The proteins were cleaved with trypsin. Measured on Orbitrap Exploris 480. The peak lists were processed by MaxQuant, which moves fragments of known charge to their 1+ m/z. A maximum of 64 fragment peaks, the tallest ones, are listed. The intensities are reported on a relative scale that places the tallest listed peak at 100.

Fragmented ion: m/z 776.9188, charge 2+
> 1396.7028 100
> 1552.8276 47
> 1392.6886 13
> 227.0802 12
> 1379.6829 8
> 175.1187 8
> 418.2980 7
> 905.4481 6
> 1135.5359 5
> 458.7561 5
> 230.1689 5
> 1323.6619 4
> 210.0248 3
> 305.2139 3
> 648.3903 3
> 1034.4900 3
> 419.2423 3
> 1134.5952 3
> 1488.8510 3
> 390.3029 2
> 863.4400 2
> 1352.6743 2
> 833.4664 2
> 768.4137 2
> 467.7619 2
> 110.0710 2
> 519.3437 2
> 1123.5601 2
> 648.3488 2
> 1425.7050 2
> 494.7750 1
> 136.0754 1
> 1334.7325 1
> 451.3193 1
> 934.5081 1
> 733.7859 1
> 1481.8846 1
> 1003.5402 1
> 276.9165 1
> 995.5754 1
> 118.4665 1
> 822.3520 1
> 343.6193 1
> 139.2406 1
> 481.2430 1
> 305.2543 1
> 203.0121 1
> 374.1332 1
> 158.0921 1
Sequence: (+304.21)-LTEANTAEMLR
Chance of being right: 99%
Modifications: a TMTpro tag on the N-terminus; Elemental formula: C59[13C]7H114N16[15N]2O22S; Precursor error: -1.3 ppm; Explained intensity: 34%; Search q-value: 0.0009; Order taken from the database: A4-N5, A7-E8, M9-L10
Fragment ions: 175.1187 -> y1; 419.2423 -> y3; 905.4481 -> y8; 1034.4900 -> y9; 1135.5359 -> y10; 418.2980 -> b1; 519.3437 -> b2; 648.3903 -> b3; 833.4664 -> b5; 934.5081 -> b6; 1134.5952 -> b8; 158.0921 -> y1-NH3; 390.3029 -> a1; 1552.8276 -> precursor; 305.2139 -> whole tag